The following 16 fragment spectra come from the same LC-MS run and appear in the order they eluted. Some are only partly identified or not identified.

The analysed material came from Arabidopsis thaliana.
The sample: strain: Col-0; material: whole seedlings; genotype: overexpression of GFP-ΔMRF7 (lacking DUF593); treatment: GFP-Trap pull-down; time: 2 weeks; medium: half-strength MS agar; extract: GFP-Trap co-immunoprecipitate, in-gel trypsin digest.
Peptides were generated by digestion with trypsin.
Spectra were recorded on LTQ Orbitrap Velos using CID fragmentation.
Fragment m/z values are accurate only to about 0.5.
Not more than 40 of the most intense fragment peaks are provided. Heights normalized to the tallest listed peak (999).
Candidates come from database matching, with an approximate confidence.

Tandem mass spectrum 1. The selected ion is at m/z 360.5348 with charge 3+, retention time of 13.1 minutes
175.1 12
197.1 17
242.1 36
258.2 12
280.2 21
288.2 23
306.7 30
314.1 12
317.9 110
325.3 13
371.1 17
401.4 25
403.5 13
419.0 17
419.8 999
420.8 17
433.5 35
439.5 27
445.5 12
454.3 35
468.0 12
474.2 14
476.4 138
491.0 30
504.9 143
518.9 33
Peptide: AGLPPEDKPR
Confidence in the match: 0.99
Runners-up: none found
Termini: one end was not made by the enzyme | Order not shown by the fragments: P4-R10
Fragment matches: 419.8 y(7)(2+), 476.4 y(8)(2+), 317.9 y(8)(3+), 504.9 y(9)(2+), 242.1 b(3)

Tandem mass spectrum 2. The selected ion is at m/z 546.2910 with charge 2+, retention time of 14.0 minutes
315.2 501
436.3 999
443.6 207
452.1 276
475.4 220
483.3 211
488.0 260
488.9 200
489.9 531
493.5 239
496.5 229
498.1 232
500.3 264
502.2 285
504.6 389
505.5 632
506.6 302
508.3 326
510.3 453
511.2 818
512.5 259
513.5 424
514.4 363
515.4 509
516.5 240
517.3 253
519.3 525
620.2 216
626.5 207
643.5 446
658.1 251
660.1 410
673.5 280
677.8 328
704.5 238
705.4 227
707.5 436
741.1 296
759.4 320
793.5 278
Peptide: IGDVSTESKR
Confidence in the match: 0.80
Runners-up: none found
Fragment matches: 519.3 y(4), 620.2 y(5), 707.5 y(6), 489.9 y(9)(2+), 502.2 y(4)-NH3

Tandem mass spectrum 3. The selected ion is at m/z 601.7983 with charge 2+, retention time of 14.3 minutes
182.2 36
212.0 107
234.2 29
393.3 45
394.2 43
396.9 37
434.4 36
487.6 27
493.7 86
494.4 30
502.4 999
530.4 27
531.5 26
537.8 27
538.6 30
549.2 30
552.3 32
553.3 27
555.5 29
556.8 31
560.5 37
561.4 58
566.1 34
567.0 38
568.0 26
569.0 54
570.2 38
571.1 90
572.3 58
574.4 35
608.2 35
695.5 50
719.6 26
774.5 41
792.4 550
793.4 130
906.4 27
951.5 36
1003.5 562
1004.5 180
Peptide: QAPNPSC[+71.0371]TVSK
Confidence in the match: 0.90
Runners-up: none found
Order not shown by the fragments: T8-V9, S10-K11
Fragment matches: 234.2 y(2), 434.4 y(4), 608.2 y(5), 695.5 y(6), 792.4 y(7), 396.9 y(7)(2+), 906.4 y(8), 1003.5 y(9), 502.4 y(9)(2+), 537.8 y(10)(2+), 774.5 y(7)-H2O, 182.2 b(2)-H2O, 393.3 b(4)-H2O, 951.5 b(9)-H2O, 493.7 y(9)-H2O(2+) or y(9)-NH3(2+), 793.4 y(7) 13C, 1004.5 y(9) 13C

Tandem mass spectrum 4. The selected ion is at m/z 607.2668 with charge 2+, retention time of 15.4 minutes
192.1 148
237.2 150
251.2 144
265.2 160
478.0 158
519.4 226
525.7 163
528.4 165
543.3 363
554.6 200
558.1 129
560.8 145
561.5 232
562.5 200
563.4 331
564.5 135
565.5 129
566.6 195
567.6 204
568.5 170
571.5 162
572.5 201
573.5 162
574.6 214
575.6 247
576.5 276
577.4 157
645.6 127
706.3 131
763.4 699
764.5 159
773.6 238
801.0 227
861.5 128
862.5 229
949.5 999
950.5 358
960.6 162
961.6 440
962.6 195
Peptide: YTGEGE[+14.0157]SEEAK
Confidence in the match: 0.30
Runners-up: YTGEGESE[+14.0157]EAK - 0.30; YTGEGESEE[+14.0157]AK - 0.30
The doubt is over which residue is modified.
Fragment matches for the leading candidate: 563.4 y(5), 706.3 y(6), 763.4 y(7), 949.5 y(9), 265.2 b(2), 237.2 a(2), 564.5 y(5) 13C, 764.5 y(7) 13C, 950.5 y(9) 13C

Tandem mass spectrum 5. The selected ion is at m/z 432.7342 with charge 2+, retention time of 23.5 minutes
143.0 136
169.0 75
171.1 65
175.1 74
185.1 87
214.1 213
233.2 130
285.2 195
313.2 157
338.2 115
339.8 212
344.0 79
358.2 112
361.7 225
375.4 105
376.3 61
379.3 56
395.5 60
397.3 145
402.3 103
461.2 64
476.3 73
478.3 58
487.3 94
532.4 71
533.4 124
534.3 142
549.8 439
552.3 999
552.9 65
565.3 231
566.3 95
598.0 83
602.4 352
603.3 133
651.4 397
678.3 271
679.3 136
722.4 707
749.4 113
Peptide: AAAVDVYR
Confidence in the match: 0.99
Runners-up: none found
Termini: one end was not made by the enzyme | Order not shown by the fragments: D5-V6
Fragment matches: 175.1 y(1), 338.2 y(2), 552.3 y(4), 651.4 y(5), 722.4 y(6), 361.7 y(6)(2+), 397.3 y(7)(2+), 143.0 b(2), 214.1 b(3), 313.2 b(4), 285.2 a(4)

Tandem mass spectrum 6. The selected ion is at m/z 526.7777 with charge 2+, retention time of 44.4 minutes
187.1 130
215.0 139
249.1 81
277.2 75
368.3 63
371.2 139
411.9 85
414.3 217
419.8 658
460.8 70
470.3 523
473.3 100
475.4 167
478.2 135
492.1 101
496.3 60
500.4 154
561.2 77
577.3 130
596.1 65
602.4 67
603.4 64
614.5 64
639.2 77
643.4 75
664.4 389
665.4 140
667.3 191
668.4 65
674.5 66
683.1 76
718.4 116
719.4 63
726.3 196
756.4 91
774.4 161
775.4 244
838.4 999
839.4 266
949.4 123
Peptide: LTC[+71.0371]SYPGIK
Confidence in the match: 0.75
Runners-up: none found
Fragment matches: 414.3 y(4), 577.3 y(5), 664.4 y(6), 838.4 y(7), 419.8 y(7)(2+), 470.3 y(8)(2+), 215.0 b(2), 639.2 b(5), 371.2 b(3)-H2O, 775.4 b(7)-H2O, 187.1 a(2), 665.4 y(6) 13C, 839.4 y(7) 13C

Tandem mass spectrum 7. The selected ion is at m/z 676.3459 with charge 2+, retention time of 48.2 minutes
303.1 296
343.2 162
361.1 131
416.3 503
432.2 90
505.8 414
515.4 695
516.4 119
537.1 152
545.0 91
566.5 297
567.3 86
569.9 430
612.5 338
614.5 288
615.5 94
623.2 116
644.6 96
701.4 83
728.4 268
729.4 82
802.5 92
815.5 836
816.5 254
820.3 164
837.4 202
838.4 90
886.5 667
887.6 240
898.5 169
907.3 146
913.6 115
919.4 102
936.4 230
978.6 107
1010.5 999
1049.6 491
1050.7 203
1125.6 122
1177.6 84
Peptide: AGC[+71.0371]YASNVVIQR
Confidence in the match: 0.75
Runners-up: none found
Fragment matches: 416.3 y(3), 515.4 y(4), 614.5 y(5), 728.4 y(6), 815.5 y(7), 886.5 y(8), 1049.6 y(9), 612.5 y(10)(2+), 537.1 b(5), 837.4 b(8), 936.4 b(9), 1177.6 b(11), 820.3 b(8)-NH3, 919.4 b(9)-NH3, 303.1 b(3) or y(2), 516.4 y(4) 13C, 615.5 y(5) 13C, 729.4 y(6) 13C, 816.5 y(7) 13C, 838.4 b(8) 13C, 887.6 y(8) 13C, 1050.7 y(9) 13C

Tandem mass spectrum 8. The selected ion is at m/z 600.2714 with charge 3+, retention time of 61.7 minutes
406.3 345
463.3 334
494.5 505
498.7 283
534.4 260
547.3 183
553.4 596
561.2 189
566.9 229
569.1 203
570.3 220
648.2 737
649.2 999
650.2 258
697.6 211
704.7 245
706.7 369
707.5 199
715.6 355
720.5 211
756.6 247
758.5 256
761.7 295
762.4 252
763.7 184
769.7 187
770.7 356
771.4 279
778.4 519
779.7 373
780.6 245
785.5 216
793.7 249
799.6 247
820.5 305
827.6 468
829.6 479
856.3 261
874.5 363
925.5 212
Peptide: VLAESESSAFEDQC[+71.0371]GR
Confidence in the match: 0.70
Runners-up: none found
Fragment matches: 406.3 y(3), 534.4 y(4), 649.2 y(5), 778.4 y(6), 925.5 y(7), 463.3 y(7)(2+), 498.7 y(8)(2+), 758.5 y(13)(2+), 874.5 b(9), 697.6 b(13)(2+), 566.9 b(11)-H2O(2+)

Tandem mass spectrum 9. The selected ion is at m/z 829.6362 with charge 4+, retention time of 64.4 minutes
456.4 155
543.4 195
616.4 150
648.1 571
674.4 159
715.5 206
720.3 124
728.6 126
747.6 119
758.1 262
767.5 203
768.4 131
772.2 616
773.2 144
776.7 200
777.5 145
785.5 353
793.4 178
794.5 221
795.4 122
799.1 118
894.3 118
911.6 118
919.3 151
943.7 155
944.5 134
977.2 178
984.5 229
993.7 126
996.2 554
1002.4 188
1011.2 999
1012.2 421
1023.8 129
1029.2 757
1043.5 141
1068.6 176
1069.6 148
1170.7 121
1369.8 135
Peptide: TEVGYSHGIVHNPSYEDVC[+57.0215]TGTTGHNEVVR isolated at M+1
Confidence in the match: 0.40
Runners-up: TEVGYSHGIVHN[+0.9840]PSYEDVC[+57.0215]TGTTGHNEVVR - 0.40
Either deamidation, or the instrument picked a heavier isotope.
Fragment matches for the leading candidate: 616.4 y(5), 911.6 y(8), 456.4 y(8)(2+), 1170.7 y(11), 715.5 y(13)(2+), 919.3 y(16)(2+), 1011.2 y(18)(2+), 674.4 y(18)(3+), 758.1 y(20)(3+), 996.2 y(27)(3+), 1029.2 y(28)(3+), 1043.5 b(10), 648.1 b(12)(2+), 943.7 b(17)(2+), 793.4 y(7)-NH3

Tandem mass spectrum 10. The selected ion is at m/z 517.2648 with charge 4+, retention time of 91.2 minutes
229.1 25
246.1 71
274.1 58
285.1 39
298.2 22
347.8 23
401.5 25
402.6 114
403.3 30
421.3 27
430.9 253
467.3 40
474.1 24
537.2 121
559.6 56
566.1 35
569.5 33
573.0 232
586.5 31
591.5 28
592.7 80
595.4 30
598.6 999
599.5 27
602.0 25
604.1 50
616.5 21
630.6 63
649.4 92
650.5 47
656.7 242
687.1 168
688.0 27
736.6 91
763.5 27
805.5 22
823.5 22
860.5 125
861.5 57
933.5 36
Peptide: VC[+71.0371]PSHVLDFHPGDAFVVR
Confidence in the match: 0.70
Runners-up: none found
Fragment matches: 591.5 y(5), 763.5 y(7), 860.5 y(8), 430.9 y(8)(2+), 573.0 y(10)(2+), 630.6 y(11)(2+), 687.1 y(12)(2+), 736.6 y(13)(2+), 537.2 y(14)(3+), 656.7 y(17)(3+), 298.2 b(5)(2+), 347.8 b(6)(2+), 604.1 b(10)(2+), 246.1 a(2), 598.6 y(16)(3+) or b(16)(3+), 861.5 y(8) 13C

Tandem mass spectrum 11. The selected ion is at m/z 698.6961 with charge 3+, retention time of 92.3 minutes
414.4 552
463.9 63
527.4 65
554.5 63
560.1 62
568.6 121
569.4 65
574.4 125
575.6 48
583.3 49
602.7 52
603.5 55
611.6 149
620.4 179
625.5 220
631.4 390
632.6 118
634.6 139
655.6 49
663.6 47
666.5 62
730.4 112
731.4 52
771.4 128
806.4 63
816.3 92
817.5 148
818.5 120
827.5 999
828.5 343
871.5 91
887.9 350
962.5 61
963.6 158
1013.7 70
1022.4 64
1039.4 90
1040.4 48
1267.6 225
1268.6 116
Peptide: unidentified

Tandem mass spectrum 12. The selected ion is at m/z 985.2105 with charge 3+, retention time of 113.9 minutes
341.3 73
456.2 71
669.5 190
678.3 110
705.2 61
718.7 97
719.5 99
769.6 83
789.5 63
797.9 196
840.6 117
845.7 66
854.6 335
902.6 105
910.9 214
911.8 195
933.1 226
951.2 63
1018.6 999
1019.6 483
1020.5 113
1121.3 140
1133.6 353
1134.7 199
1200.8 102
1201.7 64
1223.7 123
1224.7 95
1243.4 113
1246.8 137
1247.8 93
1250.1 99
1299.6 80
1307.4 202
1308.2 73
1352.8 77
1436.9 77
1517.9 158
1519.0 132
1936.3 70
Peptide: N[+0.9840]GIAVEKPIYNHVTGLLDPPELIQPPK
Confidence in the match: 0.80
Runners-up: NGIAVEKPIYN[+0.9840]HVTGLLDPPELIQPPK - 0.15
The doubt is over which residue is modified.
Fragment matches for the leading candidate: 341.3 y(3), 1018.6 y(9), 1133.6 y(10), 1246.8 y(11), 1517.9 y(14), 1250.1 y(22)(2+), 1299.6 y(23)(2+), 456.2 b(5), 1200.8 b(11), 669.5 b(12)(2+), 1436.9 b(13), 718.7 b(13)(2+), 769.6 b(14)(2+), 797.9 b(15)(2+), 854.6 b(16)(2+), 910.9 b(17)(2+), 1243.4 b(23)(2+), 1307.4 b(24)(2+), 845.7 b(16)-H2O(2+), 1121.3 y(20)(2+) or b(21)-H2O(2+), 1019.6 y(9) 13C, 1134.7 y(10) 13C, 1201.7 b(11) 13C, 1247.8 y(11) 13C, 1519.0 y(14) 13C

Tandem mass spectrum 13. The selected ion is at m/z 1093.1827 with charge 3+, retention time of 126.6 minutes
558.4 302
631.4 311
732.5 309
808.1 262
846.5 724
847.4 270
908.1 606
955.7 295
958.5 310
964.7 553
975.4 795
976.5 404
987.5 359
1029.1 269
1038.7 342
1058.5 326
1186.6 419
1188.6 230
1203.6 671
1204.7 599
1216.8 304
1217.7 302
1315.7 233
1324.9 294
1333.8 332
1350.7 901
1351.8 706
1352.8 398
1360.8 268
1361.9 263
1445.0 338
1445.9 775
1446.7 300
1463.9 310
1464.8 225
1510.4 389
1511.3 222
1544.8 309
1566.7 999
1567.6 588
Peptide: DKNAEPTEC[+71.0371]EEQVAQALFDLENTNQELK
Confidence in the match: 0.65
Runners-up: none found
Fragment matches: 631.4 y(5), 732.5 y(6), 846.5 y(7), 975.4 y(8), 1203.6 y(10), 1350.7 y(11), 1463.9 y(12), 1360.8 y(23)(2+), 558.4 b(5), 1188.6 b(10), 1544.8 b(13), 808.1 b(14)(2+), 908.1 b(16)(2+), 964.7 b(17)(2+), 1216.8 b(21)(2+), 1445.0 b(25)(2+), 1566.7 b(27)(2+), 955.7 b(17)-H2O(2+), 1029.1 b(18)-H2O(2+), 847.4 y(7) 13C, 976.5 y(8) 13C, 1204.7 y(10) 13C, 1351.8 y(11) 13C, 1464.8 y(12) 13C

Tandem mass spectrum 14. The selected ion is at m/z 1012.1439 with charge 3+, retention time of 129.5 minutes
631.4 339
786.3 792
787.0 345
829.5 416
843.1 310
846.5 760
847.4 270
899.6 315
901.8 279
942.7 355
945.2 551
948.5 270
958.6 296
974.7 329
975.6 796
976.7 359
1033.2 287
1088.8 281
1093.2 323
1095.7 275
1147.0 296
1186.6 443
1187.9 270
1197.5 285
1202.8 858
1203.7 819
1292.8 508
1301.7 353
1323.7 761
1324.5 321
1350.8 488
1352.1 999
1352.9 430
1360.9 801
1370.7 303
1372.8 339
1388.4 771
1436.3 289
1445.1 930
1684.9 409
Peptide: NAEPTEC[+57.0215]E[+14.0157]EQVAQALFDLENTNQELK
Confidence in the match: 0.15
Runners-up: NAEPTE[+14.0157]C[+57.0215]EEQVAQALFDLENTNQELK - 0.10; NAEPTEC[+57.0215]EE[+14.0157]QVAQALFDLENTNQELK - 0.10; NAE[+14.0157]PTEC[+57.0215]EEQVAQALFDLENTNQELK - 0.05
The doubt is over which residue is modified.
Fragment matches for the leading candidate: 631.4 y(5), 846.5 y(7), 975.6 y(8), 1088.8 y(9), 1203.7 y(10), 1350.8 y(11), 1197.5 y(20)(2+), 1360.9 y(23)(2+), 1301.7 b(11), 1372.8 b(12), 786.3 b(14)(2+), 1684.9 b(15), 843.1 b(15)(2+), 1202.8 b(21)(2+), 1323.7 b(23)(2+), 1388.4 b(24)(2+), 1445.1 b(25)(2+), 958.6 y(8)-NH3, 847.4 y(7) 13C, 976.7 y(8) 13C

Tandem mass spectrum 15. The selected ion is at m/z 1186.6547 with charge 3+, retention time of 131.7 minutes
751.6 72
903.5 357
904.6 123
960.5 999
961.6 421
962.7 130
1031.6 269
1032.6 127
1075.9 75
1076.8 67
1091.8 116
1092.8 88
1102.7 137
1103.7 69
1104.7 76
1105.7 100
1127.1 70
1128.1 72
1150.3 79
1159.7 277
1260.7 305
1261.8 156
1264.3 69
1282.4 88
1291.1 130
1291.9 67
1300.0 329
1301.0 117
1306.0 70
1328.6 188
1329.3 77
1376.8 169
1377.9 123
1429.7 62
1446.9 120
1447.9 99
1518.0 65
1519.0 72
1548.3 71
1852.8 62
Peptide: SITPNILKPDLIAPGVNILAAWTGAAGPTGLASDSR
Confidence in the match: 0.90
Runners-up: none found
Termini: one end was not made by the enzyme | Order not shown by the fragments: S1-I12, P14-A20, P28-A32, S33-R36
Fragment matches: 903.5 y(9), 960.5 y(10), 1031.6 y(11), 1102.7 y(12), 1159.7 y(13), 1260.7 y(14), 1446.9 y(15), 1518.0 y(16), 1091.8 y(23)(2+), 1127.1 y(24)(2+), 1306.0 b(12), 1264.3 b(25)(2+), 1300.0 b(26)(2+), 1328.6 b(27)(2+), 1548.3 b(32)(2+), 1429.7 y(15)-NH3, 1291.1 b(26)-H2O(2+) or b(26)-NH3(2+), 1376.8 b(13) or b(28)(2+), 904.6 y(9) 13C, 961.6 y(10) 13C, 1032.6 y(11) 13C, 1103.7 y(12) 13C, 1261.8 y(14) 13C, 1447.9 y(15) 13C, 1519.0 y(16) 13C

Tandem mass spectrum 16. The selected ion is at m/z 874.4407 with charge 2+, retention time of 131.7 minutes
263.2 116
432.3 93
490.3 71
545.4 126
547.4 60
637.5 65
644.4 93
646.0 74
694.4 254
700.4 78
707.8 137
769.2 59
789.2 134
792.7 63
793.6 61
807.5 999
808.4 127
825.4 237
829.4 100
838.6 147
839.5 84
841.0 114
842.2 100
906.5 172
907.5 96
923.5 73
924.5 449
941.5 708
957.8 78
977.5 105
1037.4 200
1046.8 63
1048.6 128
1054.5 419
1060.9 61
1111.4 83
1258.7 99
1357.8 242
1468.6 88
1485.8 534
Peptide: NEVNNEAAVLGFVGAPF
Confidence in the match: 0.99
Runners-up: none found
Termini: one end was not made by the enzyme | Order not shown by the fragments: N1-E6, G14-A15, P16-F17
Fragment matches: 263.2 y(2), 490.3 y(5), 637.5 y(6), 694.4 y(7), 807.5 y(8), 906.5 y(9), 977.5 y(10), 1048.6 y(11), 700.4 b(6), 842.2 b(8), 941.5 b(9), 1054.5 b(10), 1111.4 b(11), 1258.7 b(12), 1357.8 b(13), 1485.8 b(15), 825.4 b(8)-NH3, 923.5 b(9)-H2O, 924.5 b(9)-NH3, 1037.4 b(10)-NH3, 1468.6 b(15)-NH3, 808.4 y(8) 13C, 907.5 y(9) 13C